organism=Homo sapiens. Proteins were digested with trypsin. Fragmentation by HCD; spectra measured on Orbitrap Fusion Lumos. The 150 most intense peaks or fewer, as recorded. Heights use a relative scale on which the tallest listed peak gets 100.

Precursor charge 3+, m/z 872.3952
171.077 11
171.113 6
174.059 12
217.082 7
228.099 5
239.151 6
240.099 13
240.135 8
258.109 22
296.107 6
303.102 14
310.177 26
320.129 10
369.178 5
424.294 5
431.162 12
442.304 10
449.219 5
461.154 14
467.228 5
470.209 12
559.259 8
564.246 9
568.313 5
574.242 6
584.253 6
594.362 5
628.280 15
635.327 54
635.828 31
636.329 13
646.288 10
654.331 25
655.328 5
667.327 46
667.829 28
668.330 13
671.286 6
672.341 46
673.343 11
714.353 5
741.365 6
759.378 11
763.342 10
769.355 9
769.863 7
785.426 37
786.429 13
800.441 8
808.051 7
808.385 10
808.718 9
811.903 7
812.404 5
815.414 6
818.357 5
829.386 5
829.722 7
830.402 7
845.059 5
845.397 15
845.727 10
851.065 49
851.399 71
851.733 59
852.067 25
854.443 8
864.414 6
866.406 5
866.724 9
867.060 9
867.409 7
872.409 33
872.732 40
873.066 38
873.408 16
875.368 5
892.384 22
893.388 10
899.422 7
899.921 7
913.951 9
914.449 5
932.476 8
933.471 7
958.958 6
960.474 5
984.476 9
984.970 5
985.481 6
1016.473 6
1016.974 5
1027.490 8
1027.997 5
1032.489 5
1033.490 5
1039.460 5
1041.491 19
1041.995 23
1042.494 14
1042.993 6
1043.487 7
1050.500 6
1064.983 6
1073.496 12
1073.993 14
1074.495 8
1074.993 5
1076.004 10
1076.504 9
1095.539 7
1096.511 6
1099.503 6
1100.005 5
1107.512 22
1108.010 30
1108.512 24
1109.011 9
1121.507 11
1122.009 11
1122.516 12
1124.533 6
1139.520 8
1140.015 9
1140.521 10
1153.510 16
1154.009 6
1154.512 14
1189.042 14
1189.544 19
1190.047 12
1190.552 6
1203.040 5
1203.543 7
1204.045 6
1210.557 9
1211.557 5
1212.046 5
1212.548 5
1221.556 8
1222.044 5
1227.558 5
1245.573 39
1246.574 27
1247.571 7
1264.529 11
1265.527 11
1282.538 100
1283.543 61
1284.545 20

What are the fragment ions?
310.177 is y(2) +YK, 470.209 is y(3) +C(+57.02), 584.253 is y(4) +N, 671.286 is y(5) +S, 818.357 is y(6) +F, 667.327 is y(10)²⁺, 829.386 is y(20)³⁺, 449.219 is b(3) +EYR, 564.246 is b(4) +D, 763.342 is b(6) +AQ, 892.384 is b(7) +E, 1039.460 is b(8) +F, 1282.538 is b(11) +GAD, 769.355 is b(13)²⁺ +VR, 899.422 is b(15)²⁺ +LM(+15.99), 1016.473 is b(17)²⁺ +FS, 1073.496 is b(18)²⁺ +N, 1153.510 is b(19)²⁺ +C(+57.02), 635.327 is y(10)-CH4SO²⁺, 875.368 is b(7)-NH3, 1264.529 is b(11)-H2O, 1265.527 is b(11)-NH3, 1064.983 is b(18)-NH3²⁺, 851.065 is parent-CH4SO³⁺, 866.406 is parent-H2O³⁺, 866.724 is parent-NH3³⁺, 635.828 is y(10)-CH4SO²⁺ 13C, 636.329 is y(10)-CH4SO²⁺ 13C2, 667.829 is y(10)²⁺ 13C, 668.330 is y(10)²⁺ 13C2, 769.863 is b(13)²⁺ 13C, 829.722 is y(20)³⁺ 13C, 851.399 is parent-CH4SO³⁺ 13C, 851.733 is parent-CH4SO³⁺ 13C2, 852.067 is parent-CH4SO³⁺ 13C3, 867.060 is parent-NH3³⁺ 13C, 893.388 is b(7) 13C, 899.921 is b(15)²⁺ 13C, 1016.974 is b(17)²⁺ 13C, 1073.993 is b(18)²⁺ 13C, 1074.495 is b(18)²⁺ 13C2, 1074.993 is b(18)²⁺ 13C3, 1154.009 is b(19)²⁺ 13C, 1154.512 is b(19)²⁺ 13C2, 1283.543 is b(11) 13C, 1284.545 is b(11) 13C2

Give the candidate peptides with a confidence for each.
EYRDAQEFGADVRLM(+15.99)FSNC(+57.02)YK
Estimated confidence: 0.99